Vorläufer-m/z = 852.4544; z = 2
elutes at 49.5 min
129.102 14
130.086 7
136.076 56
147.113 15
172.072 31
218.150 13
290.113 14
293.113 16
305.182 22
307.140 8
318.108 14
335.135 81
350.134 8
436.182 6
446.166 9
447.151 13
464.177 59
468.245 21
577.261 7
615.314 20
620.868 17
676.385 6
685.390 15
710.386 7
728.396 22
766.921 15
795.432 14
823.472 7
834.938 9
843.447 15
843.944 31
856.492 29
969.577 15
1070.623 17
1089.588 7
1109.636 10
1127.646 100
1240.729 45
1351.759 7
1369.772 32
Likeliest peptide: NGYEIGTIKLFYSAK
Confidence: 99%
Formula: C80H122N18O23
Matched intensity: 97%
Species: Homo sapiens
Order not fixed by the main ion series: none
Interpreted peaks:
129.102: y1-H2O
130.086: y1-NH3
136.076: immonium Y
147.113: y1
172.072: b2
218.150: y2
293.113: internal YE
305.182: y3
307.140: a3
318.108: b3-NH3
335.135: b3
350.134: internal GYE
436.182: a4
446.166: b4-H2O
447.151: b4-NH3
464.177: b4
468.245: y4
577.261: b5
615.314: y5
620.868: y11(2+)
676.385: y12-H2O(2+)
685.390: y12(2+)
710.386: y6-H2O
728.396: y6
766.921: y13(2+)
795.432: y14(2+)
843.447: precursor-H2O(2+)
843.944: precursor-NH3(2+)
856.492: y7
969.577: y8
1070.623: y9
1089.588: b10
1109.636: y10-H2O
1127.646: y10
1240.729: y11
1351.759: y12-H2O
1369.772: y12

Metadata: Species sampled: Homo sapiens. Protease for the digest: trypsin. MS2 fragmentation method: HCD.